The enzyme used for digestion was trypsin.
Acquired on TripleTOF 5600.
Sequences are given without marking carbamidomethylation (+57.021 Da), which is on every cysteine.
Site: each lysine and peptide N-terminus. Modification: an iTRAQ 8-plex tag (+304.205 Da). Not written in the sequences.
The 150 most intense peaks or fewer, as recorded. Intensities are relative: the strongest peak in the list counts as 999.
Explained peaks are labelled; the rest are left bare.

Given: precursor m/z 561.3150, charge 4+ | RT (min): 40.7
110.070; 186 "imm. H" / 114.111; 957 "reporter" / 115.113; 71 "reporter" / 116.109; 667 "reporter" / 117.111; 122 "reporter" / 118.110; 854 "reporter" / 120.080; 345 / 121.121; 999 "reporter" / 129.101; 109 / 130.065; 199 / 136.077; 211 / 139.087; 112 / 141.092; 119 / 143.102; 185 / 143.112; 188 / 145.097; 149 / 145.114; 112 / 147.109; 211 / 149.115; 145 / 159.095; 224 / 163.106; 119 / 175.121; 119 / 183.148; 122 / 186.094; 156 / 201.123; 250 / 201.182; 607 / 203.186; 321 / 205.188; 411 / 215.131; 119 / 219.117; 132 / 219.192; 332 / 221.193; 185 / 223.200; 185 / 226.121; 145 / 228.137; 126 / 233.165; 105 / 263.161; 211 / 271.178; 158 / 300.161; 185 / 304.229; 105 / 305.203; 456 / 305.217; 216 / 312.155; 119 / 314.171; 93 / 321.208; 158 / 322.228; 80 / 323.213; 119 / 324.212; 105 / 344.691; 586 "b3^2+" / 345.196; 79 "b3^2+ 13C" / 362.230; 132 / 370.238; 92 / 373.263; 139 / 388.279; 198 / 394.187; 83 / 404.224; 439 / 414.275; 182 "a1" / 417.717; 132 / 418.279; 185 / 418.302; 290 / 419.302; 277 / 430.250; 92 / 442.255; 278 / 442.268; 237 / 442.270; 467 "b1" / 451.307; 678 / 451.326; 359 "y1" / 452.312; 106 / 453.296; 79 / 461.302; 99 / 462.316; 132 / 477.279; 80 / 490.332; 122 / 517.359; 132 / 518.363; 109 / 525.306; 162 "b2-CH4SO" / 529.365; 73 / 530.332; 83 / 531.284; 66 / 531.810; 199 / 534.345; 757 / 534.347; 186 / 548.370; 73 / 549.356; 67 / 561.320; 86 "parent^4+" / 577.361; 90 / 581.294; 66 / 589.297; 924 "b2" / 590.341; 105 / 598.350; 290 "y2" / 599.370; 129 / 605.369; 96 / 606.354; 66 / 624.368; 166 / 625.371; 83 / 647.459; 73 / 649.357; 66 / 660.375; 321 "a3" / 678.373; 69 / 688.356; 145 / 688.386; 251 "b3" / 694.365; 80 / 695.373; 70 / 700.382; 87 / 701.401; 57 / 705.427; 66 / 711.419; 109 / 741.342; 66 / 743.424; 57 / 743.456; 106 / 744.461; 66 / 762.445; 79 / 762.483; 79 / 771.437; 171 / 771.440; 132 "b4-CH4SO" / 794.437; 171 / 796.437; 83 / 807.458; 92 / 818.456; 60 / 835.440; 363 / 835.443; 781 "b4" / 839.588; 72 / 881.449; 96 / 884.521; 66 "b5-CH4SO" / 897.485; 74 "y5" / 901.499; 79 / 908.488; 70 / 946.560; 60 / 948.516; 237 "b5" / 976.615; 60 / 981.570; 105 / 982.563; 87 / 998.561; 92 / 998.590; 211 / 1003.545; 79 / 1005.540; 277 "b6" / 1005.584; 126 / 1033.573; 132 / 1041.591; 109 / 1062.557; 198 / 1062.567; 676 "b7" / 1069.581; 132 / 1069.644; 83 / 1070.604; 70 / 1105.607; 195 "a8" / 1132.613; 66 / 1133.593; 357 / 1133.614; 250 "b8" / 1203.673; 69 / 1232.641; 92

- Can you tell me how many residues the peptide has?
  15 amino acid residues.

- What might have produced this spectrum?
  HM[Oxidation]VFLGGAVLADIM[Oxidation]K, secure

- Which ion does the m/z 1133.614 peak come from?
  m/z 1133.614, ion b8, the first 8 residues (HMVFLGGA), charge 1+.

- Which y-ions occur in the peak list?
  y1, y2 and y5.

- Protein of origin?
  Actin-related protein 2 (CORO2B, A0ABI7XA77), residues 407 to 421.